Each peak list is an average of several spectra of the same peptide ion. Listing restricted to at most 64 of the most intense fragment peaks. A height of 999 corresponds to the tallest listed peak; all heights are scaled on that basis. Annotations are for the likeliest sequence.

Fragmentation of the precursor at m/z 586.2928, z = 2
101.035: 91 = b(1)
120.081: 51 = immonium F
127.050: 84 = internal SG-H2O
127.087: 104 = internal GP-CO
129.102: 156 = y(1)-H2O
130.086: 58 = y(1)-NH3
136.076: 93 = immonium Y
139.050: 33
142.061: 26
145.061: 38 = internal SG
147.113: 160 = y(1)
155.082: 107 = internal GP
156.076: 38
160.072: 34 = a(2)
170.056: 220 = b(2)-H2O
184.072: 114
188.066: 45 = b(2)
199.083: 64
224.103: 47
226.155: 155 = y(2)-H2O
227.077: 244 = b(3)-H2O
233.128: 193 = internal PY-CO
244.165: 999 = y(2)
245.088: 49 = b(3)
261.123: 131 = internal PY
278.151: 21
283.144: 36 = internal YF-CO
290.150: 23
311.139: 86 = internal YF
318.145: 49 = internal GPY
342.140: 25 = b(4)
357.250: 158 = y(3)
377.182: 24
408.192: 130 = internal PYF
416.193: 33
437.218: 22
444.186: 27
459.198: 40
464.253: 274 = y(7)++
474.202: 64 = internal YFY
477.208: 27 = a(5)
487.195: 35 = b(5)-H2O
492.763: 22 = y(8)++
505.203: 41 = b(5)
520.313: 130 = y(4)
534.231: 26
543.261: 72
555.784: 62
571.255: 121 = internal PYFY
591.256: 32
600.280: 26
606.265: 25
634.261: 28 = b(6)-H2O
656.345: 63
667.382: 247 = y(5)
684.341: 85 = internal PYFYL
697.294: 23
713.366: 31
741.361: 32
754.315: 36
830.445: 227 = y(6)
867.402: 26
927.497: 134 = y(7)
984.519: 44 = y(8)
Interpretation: (+43.01)-GSGPYFYLPK (0.99)
Modified residues: carbamylation on the N-terminus
Molecular formula: C57H78N12O15
Calculated mass: 1170.5710 Da
Backbone bonds with an ion: 9 of 9
Order not fixed by the main ion series: none

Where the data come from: Biological source: Escherichia coli. Method used for fragmentation: HCD.